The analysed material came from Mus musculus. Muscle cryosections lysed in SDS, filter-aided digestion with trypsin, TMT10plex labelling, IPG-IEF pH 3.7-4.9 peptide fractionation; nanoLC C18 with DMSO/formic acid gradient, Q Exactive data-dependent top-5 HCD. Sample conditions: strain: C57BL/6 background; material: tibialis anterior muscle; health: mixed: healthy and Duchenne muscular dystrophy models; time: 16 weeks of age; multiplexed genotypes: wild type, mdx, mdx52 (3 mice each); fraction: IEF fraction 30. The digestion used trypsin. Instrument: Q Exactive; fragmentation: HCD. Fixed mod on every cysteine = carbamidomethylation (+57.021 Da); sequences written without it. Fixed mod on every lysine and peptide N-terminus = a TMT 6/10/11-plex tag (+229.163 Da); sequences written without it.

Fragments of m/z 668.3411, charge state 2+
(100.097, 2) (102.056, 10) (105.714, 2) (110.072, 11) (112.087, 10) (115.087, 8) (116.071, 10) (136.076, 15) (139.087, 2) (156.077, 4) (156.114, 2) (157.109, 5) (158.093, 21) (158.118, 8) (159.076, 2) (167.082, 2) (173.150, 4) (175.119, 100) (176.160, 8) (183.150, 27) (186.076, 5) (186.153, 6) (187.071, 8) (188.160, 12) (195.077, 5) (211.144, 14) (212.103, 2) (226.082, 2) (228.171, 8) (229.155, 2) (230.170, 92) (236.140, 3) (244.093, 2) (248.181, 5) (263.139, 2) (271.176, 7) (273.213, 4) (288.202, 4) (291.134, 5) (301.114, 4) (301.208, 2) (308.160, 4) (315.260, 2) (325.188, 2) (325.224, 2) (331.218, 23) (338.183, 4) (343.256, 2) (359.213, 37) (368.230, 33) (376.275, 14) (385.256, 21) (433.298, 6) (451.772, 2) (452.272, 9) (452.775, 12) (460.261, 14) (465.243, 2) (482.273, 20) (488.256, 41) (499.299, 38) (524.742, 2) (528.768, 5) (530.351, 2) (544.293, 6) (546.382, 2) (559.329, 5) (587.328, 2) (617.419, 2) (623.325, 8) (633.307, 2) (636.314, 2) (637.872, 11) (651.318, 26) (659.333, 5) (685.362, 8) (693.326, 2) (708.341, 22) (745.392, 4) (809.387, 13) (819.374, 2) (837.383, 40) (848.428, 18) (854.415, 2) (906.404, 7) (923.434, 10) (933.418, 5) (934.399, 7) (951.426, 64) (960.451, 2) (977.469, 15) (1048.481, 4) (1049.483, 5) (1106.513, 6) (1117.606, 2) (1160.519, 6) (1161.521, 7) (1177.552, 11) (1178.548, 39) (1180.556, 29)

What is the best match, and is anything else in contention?
EEYGENPLR
Posterior probability: 99%

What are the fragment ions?
imm. E 102.056 | imm. R-NH3 112.087 | imm. Y 136.076 | y1-H2O 157.109 | y1-NH3 158.093 | internal GE-CO 159.076 | y1 175.119 | internal PL-CO 183.150 | internal GE 187.071 | internal PL 211.144 | internal NP 212.103 | internal EN-H2O 226.082 | cleaved tag 230.170 | internal EN 244.093 | y2-NH3 271.176 | y2 288.202 | internal GEN 301.114 | internal NPL 325.188 | a1 331.218 | b1 359.213 | y3-NH3 368.230 | y3 385.256 | a2 460.261 | y4-NH3 482.273 | b2 488.256 | y4 499.299 | a3 623.325 | b3-H2O 633.307 | b3 651.318 | precursor-H2O++ 659.333 | y6 685.362 | b4 708.341 | a5 809.387 | b5-H2O 819.374 | b5 837.383 | y7 848.428 | a6 923.434 | b6-H2O 933.418 | b6-NH3 934.399 | b6 951.426 | y8-NH3 960.451 | y8 977.469 | b7 1048.481 | b7 13C 1049.483

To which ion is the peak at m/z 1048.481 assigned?
The signal at m/z 1048.481 is annotated b7: the first 7 residues (EEYGENP), charge 1+.